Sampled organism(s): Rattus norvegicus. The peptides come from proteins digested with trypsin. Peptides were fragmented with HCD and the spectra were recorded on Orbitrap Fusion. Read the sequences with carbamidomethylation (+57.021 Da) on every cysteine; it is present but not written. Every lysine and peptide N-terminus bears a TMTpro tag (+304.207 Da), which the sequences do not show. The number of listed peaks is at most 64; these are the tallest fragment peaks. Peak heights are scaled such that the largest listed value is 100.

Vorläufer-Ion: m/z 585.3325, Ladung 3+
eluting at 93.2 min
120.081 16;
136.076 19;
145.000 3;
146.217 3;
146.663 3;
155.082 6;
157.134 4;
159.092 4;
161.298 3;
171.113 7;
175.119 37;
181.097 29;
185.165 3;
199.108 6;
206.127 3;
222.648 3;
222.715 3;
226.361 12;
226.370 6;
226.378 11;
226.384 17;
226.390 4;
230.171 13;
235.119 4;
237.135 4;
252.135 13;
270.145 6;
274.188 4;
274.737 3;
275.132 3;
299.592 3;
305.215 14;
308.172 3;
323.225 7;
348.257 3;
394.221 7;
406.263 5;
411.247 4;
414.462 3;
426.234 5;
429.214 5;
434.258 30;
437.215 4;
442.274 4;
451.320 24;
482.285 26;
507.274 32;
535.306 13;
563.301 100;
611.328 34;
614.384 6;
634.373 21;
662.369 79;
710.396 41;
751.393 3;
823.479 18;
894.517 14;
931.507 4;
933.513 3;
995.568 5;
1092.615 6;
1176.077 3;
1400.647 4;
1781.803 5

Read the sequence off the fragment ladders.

At charge 3+, a precursor m/z of 585.3325 gives a neutral mass of 1752.976 Da.

y ions: C-terminus first, starting mass water plus a proton (19.018):
y1 175.119: +156.101 = R
y2 274.188: +99.069 = V
y3 411.247: +137.059 = H
y4 482.285: +71.038 = A
y5 611.328: +129.043 = E
y6 710.396: +99.068 = V
y7 823.479: +113.083 = L/I
y8 894.517: +71.038 = A
y9 995.568: +101.051 = T
y10 1092.615: +97.047 = P
Remainder from the last y ion to MH+: 661.37 = a gap, left open

b ions read from the N-terminal end; the starting point is a proton (1.007):
b1 434.258: +433.251 = E with the terminal +304.21
b2 563.301: +129.043 = E
b3 662.369: +99.068 = V
b(n) 931.507: +269.138 = a gap, left open

For the matched peptide, EEVPTALVEAHVR, the calculated mass is 1752.969 Da. Caveat: nothing in these steps tells L from I.

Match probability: 99%
Peak assignments:
- internal-PT-CO, 171.113
- y1, 175.119
- internal-PT-H2O, 181.097
- internal-PT, 199.108
- y3++, 206.127
- internal-HV, 237.135
- internal-PTA-H2O, 252.135
- internal-PTA, 270.145
- y2, 274.188
- whole tag, 305.215
- internal-AHV, 308.172
- y3-NH3, 394.221
- a1, 406.263
- y3, 411.247
- b1, 434.258
- internal-VEAH, 437.215
- y4, 482.285
- a2, 535.306
- b2, 563.301
- y5, 611.328
- a3, 634.373
- b3, 662.369
- y6, 710.396
- y7, 823.479
- y8, 894.517
- b6, 931.507
- y9, 995.568
- y10, 1092.615